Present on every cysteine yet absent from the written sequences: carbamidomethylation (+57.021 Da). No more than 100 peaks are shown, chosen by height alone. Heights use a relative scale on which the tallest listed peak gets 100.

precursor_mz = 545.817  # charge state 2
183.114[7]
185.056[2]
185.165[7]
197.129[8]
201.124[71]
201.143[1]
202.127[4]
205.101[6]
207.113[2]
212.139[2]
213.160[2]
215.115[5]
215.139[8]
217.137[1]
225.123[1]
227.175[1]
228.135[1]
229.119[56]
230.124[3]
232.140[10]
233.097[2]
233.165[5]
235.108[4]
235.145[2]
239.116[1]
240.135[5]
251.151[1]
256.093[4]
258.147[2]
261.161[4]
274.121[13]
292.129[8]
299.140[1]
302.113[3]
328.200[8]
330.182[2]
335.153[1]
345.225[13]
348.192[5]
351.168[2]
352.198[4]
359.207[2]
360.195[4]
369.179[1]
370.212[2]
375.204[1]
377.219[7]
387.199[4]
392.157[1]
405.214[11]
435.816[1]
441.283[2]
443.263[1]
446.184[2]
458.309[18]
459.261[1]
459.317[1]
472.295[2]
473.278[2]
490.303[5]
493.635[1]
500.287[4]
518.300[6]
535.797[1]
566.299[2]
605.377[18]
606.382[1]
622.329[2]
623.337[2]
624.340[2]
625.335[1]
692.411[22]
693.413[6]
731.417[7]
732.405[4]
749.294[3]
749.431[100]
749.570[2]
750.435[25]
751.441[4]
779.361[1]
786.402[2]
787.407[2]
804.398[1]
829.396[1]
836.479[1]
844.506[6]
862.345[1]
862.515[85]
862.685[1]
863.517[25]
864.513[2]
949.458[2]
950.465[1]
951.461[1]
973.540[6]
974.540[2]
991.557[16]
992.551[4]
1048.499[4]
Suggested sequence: VEIGSFLLGR
Probability correct: 99%
Also possible: none close
Elemental formula: C50H83N13O14 | Calculated monoisotopic mass: 1089.6182 Da | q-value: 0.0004 | Neutral mass: 1089.619 Da
Annotation: 232.140 -> y2 +GR, 345.225 -> y3 +L, 458.309 -> y4 +L, 605.377 -> y5 +F, 692.411 -> y6 +S, 749.431 -> y7 +G, 862.515 -> y8 +I, 991.557 -> y9 +E, 229.119 -> b2 +VE, 215.115 -> y2-NH3, 328.200 -> y3-NH3, 441.283 -> y4-NH3, 731.417 -> y7-H2O, 732.405 -> y7-NH3, 844.506 -> y8-H2O, 973.540 -> y9-H2O, 201.124 -> a2, 207.113 -> internal-SF-CO, 227.175 -> internal-LL, 233.165 -> internal-FL-CO, 235.108 -> internal-SF, 240.135 -> internal-IGS-H2O, 258.147 -> internal-IGS, 261.161 -> internal-FL, 274.121 -> internal-GSF-H2O, 292.129 -> internal-GSF, 330.182 -> internal-SFL-H2O, 348.192 -> internal-SFL, 405.214 -> internal-IGSF, 202.127 -> a2 iso1, 230.124 -> b2 iso1, 459.317 -> y4 iso1, 606.382 -> y5 iso1, 693.413 -> y6 iso1, 750.435 -> y7 iso1, 751.441 -> y7 iso2, 863.517 -> y8 iso1, 864.513 -> y8 iso2, 974.540 -> y9-H2O iso1

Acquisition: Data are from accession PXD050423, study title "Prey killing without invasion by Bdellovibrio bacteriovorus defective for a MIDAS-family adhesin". Conditions of this sample: organism: Escherichia coli prey with Bdellovibrio bacteriovorus predator; strain: B. bacteriovorus HD100 Δbd0875 on E. coli S17-1; material: empty bdelloplasts enriched by Percoll gradient; genotype: predator deletion of bd0875 (MIDAS adhesin). Digestion: trypsin. Acquisition details: instrument Q Exactive, fragmentation HCD.